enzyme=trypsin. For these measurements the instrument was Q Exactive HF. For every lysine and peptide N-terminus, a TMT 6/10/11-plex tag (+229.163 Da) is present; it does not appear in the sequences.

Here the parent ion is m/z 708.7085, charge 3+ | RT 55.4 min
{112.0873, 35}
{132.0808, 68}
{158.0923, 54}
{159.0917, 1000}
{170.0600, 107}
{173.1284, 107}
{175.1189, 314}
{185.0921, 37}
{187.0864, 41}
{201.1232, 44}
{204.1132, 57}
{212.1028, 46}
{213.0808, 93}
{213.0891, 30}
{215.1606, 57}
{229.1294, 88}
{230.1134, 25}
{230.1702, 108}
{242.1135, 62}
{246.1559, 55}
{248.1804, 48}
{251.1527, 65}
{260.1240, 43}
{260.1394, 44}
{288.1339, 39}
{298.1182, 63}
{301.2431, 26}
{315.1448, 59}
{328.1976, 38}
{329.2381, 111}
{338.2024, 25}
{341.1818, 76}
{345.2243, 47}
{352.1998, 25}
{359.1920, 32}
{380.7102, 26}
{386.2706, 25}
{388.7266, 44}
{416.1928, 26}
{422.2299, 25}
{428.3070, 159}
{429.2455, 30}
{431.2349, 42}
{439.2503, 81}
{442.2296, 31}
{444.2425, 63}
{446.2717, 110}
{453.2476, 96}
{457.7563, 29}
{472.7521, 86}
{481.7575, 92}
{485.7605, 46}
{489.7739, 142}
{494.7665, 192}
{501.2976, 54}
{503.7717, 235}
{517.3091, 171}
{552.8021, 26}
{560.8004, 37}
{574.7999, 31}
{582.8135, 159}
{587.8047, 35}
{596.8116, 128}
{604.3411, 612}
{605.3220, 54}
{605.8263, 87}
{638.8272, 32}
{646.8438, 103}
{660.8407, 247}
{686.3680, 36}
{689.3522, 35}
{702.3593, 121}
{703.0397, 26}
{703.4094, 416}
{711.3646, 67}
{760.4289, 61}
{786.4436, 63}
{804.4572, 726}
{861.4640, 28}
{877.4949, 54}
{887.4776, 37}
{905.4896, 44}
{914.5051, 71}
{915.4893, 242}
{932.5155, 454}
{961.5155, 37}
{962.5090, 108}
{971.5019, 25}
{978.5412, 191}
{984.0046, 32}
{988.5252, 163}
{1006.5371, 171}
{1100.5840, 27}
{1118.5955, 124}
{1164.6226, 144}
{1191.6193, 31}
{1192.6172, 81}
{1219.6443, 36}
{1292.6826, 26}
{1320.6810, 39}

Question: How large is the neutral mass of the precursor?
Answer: By the relation M = (m/z − 1.00728) × 3, M is 2123.104 Da.

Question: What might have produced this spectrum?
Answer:
  RDTTTTTWQTVSATVAR [99%]

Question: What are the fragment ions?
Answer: 175.1189 y1, 246.1559 y2, 345.2243 y3, 446.2717 y4, 517.3091 y5, 604.3411 y6, 932.5155 y9, 1118.5955 y10, 1219.6443 y11, 386.2706 b1, 501.2976 b2, 251.1527 b2^2, 352.1998 b4^2, 905.4896 b6, 453.2476 b6^2, 1006.5371 b7, 503.7717 b7^2, 1192.6172 b8, 596.8116 b8^2, 1320.6810 b9, 660.8407 b9^2, 711.3646 b10^2, 158.0923 y1-NH3, 229.1294 y2-NH3, 328.1976 y3-NH3, 429.2455 y4-NH3, 914.5051 y9-H2O, 915.4893 y9-NH3, 457.7563 y9-H2O^2, 1100.5840 y10-H2O, 686.3680 b4-NH3, 887.4776 b6-H2O, 444.2425 b6-H2O^2, 988.5252 b7-H2O, 494.7665 b7-H2O^2, 587.8047 b8-H2O^2, 702.3593 b10-H2O^2, 877.4949 a6, 978.5412 a7, 1164.6226 a8, 1292.6826 a9, 703.0397 precursor-NH3^3, 173.1284 internal TV-CO, 201.1232 internal TV, 212.1028 internal QT-H2O, 230.1134 internal QT, 242.1135 internal SAT-H2O, 260.1240 internal SAT, 260.1394 internal TW-CO, 288.1339 internal TW, 315.1448 internal WQ, 359.1920 internal TVSA, 416.1928 internal TWQ, 112.0873 R-NH3 immonium, 159.0917 W immonium, 230.1702 intact tag

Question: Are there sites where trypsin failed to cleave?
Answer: 1, C-terminal to R1.

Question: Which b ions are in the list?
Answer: b1, b2, b4, b6, b7, b8, b9 and b10.